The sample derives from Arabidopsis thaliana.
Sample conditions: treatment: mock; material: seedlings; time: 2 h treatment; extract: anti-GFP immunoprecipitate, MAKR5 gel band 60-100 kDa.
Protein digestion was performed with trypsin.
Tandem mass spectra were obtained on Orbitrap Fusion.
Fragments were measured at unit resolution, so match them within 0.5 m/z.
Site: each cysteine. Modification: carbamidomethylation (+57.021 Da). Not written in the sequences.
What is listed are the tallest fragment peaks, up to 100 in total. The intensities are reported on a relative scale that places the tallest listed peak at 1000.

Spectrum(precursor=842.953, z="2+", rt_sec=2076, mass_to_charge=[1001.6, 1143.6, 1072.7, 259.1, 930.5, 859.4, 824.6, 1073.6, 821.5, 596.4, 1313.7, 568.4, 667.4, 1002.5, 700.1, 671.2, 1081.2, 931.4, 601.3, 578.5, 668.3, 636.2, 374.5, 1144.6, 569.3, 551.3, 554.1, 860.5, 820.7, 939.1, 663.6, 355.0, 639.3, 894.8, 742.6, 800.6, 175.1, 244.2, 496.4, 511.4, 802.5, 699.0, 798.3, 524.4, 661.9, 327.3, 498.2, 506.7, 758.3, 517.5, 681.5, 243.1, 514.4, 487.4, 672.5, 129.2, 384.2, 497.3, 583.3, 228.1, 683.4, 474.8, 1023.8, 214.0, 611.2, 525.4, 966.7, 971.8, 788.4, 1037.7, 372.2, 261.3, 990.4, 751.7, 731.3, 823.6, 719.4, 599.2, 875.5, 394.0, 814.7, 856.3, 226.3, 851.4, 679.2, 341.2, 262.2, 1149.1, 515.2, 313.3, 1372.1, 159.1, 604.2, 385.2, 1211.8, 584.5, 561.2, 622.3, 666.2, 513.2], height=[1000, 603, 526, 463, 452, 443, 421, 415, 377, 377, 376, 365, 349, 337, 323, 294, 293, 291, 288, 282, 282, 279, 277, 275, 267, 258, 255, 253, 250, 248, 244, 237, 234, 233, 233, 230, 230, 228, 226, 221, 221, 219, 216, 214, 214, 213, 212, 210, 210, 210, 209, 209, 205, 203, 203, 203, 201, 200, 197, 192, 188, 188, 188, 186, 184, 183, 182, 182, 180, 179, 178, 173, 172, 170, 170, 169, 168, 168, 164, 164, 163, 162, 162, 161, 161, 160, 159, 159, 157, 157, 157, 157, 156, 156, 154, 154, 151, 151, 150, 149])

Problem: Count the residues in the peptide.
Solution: Number of residues: 19.

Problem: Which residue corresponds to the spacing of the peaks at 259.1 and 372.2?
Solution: The observed gap, 113.1, agrees with the residue mass of leucine or isoleucine (L/I), 113.1.

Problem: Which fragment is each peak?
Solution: y2 261.3 | y4 487.4 | y5 601.3 | y8 802.5 | y9 859.4 | y10 930.5 | y11 1001.6 | y12 1072.7 | y13 1143.6 | y15 1313.7 | y17++ 742.6 | b3 259.1 | b4 372.2 | y1-H2O 129.2 | y2-H2O 243.1 | y2-NH3 244.2 | y5-H2O 583.3 | b4-NH3 355.0 | b6-H2O 524.4 | b7-NH3 596.4 | b8-NH3 667.4 | a6 514.4 | y9 13C 860.5 | y10 13C 931.4 | y11 13C 1002.5 | y12 13C 1073.6 | y13 13C 1144.6

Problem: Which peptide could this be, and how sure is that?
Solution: SNGLGLAAAAGGGSNLINK (99%)

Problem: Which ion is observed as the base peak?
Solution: m/z 1001.6 corresponds to y11, i.e. the last 11 residues (AAGGGSNLINK), charge 1+.

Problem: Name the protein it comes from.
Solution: Probable pre-mRNA-splicing factor ATP-dependent RNA helicase DEAH3 (At2g47250, O22899), residues 27 to 45 (other genes whose proteins hold it: 2).

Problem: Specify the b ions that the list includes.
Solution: b3 and b4.